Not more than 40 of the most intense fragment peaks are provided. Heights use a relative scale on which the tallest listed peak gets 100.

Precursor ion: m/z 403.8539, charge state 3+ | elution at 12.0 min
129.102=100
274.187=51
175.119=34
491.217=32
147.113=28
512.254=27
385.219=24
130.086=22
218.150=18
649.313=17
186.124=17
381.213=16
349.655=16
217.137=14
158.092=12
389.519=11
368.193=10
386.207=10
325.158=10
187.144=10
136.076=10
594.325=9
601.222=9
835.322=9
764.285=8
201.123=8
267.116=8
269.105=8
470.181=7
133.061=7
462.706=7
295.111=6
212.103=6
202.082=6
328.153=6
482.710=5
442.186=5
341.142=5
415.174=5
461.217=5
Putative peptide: (carb)-GKGGSMHMYAK (confidence 0.85); or other (confidence 0.15)
Modifications: carbamylation on the N-terminus
Elemental formula: C50H80N16O15S2
Error: -2.6 ppm
Intensity explained: 54%
Cleavages seen: 7 of 10
Taxon: Mus musculus
Neutral mass: 1208.540 Da
Stretches of unproven order: G1-K2, G4-M6
Peak annotations: {"129.102": "y1-H2O", "130.086": "y1-NH3", "136.076": "Y immonium", "147.113": "y1", "201.123": "y2-NH3", "202.082": "int. GGS", "212.103": "b2-NH3", "218.150": "y2", "325.158": "y5(2+)", "341.142": "b7-NH3(2+)", "349.655": "b7(2+)", "381.213": "y3", "415.174": "b8(2+)", "462.706": "y8(2+)", "491.217": "y9(2+)", "512.254": "y4", "649.313": "y5"}

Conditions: This sample is of Mus musculus origin. The study profiles the protein composition of 80S monosomes purified from nine adult mouse tissues to look for tissue-specific ribosome heterogeneity. It also profiles testes at 1, 2, 3 and 4 weeks after birth to follow ribosome composition during testis development. The sample: material: kidney; time: adult; extract: 80S ribosome (monosome) proteins. Enzyme used for proteolysis: trypsin. The spectra come from Orbitrap Fusion Lumos, and fragmentation was by HCD.